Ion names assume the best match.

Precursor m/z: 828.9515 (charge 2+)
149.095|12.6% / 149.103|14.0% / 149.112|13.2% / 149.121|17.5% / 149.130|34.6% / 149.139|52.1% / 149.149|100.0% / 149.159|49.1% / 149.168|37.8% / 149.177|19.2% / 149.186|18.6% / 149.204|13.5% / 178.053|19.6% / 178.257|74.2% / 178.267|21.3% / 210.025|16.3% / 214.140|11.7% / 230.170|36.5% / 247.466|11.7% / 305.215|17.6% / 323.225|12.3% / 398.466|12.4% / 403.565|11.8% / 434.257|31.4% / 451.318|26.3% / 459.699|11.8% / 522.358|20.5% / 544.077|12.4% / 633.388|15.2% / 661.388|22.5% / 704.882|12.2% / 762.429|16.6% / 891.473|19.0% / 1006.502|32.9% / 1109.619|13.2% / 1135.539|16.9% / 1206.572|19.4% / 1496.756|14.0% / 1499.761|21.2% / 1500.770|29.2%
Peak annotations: {"305.215": "whole tag", "434.257": "b1", "451.318": "y1", "522.358": "y2", "633.388": "a3", "661.388": "b3", "762.429": "b4", "891.473": "b5", "1006.502": "b6", "1135.539": "b7", "1206.572": "b8"}
Rank 1: [TMTpro]-ENITEDEAK[TMTpro] (firm)
Share of listed intensity explained: 25%
Bond coverage: 7 of 8
Protein match: BRO1 domain-containing protein BROX (Brox, Q8K2Q7)
Residues the ladder does not order: N2-I3

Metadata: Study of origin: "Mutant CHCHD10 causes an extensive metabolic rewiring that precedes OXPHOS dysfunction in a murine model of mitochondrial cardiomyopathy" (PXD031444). Material from Mus musculus was analysed. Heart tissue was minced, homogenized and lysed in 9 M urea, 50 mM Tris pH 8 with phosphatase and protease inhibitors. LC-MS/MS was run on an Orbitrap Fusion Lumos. The sample: material: heart. The proteins were cleaved with trypsin. Acquisition details: instrument Orbitrap Fusion Lumos, fragmentation HCD.